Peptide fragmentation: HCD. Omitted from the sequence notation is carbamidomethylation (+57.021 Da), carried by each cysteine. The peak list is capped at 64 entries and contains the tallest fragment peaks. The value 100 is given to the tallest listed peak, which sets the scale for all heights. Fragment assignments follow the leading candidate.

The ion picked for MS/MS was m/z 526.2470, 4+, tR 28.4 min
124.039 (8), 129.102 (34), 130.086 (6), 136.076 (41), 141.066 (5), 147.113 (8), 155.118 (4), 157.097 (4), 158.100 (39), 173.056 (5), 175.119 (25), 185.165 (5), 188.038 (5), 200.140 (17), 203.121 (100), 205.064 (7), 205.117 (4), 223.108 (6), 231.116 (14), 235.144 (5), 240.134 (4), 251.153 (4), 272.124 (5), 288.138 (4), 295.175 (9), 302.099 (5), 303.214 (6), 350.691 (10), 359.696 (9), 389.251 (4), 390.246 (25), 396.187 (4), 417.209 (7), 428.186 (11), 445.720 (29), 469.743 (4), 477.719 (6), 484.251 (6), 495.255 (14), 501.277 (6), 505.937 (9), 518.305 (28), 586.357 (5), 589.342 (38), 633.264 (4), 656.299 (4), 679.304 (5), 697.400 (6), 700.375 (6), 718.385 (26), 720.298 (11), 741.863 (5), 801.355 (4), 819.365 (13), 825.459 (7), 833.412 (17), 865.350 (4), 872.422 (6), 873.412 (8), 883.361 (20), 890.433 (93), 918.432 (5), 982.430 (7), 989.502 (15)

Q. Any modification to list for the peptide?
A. Yes - oxidation on M4.

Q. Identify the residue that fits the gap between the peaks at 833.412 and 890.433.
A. Taking the difference yields 57.021, in agreement with glycine (G), residue mass 57.021.

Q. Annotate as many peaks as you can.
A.
129.10,VG-CO internal
136.08,Y immonium
157.10,VG internal
173.06,GD internal
175.12,y1
203.12,a2
205.06,GM(+15.99) internal
231.12,b2
240.13,y6³⁺
272.12,VGD internal
288.14,b3
295.18,y5²⁺
302.10,GDE internal
303.21,y2
350.69,y6-H2O²⁺
359.70,y6²⁺
390.25,y3
417.21,y7²⁺
445.72,y8²⁺
495.26,y9²⁺
501.28,y4-NH3
518.31,y4
589.34,y5
700.38,y6-H2O
718.39,y6
741.86,y13²⁺
833.41,y7
872.42,y8-H2O
873.41,y8-NH3
890.43,y8
989.50,y9

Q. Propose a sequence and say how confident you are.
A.
- MVGM(+15.99)GQKDSYVGDEAQSKR [high, 98%]

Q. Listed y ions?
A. y1, y2, y3, y4, y5, y6, y7, y8, y9 and y13.

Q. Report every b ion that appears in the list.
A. b2 and b3.